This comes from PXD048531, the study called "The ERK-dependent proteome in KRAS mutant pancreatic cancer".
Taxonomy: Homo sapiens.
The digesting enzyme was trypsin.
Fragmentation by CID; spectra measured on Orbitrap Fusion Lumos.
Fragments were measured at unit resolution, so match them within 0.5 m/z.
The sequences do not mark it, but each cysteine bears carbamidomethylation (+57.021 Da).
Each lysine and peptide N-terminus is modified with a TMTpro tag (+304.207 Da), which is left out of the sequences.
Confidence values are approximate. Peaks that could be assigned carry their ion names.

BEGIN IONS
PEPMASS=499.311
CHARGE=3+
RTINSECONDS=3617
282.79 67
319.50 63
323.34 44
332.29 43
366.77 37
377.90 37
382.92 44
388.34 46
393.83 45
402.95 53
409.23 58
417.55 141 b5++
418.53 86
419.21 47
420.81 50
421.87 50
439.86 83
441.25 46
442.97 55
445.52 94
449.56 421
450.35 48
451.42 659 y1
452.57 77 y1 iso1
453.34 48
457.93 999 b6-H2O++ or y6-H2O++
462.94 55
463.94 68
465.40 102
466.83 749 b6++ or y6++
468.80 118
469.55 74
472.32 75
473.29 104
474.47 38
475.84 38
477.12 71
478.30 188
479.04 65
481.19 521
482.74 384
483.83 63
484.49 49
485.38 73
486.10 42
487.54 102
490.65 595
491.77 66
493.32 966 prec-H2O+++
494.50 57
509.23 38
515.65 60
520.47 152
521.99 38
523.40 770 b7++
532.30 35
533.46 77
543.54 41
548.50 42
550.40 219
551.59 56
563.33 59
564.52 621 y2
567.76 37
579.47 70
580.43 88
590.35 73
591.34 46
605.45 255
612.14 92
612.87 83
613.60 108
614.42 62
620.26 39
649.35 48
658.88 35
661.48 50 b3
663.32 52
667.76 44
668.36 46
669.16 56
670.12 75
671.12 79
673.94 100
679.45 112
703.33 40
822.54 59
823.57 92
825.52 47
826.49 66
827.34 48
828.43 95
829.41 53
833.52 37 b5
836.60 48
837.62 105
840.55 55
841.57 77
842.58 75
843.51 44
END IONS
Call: VCPATVIK - highly likely
Elemental formula: C55[13C]14H120N12[15N]4O17S
Calculated mass: 1494.9089 Da
Intensity explained: 39%
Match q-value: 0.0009
Protein: Kinesin-like protein KIF18B (KIF18B, Q86Y91)
Taxon: Homo sapiens
Measured neutral mass: 1494.911 Da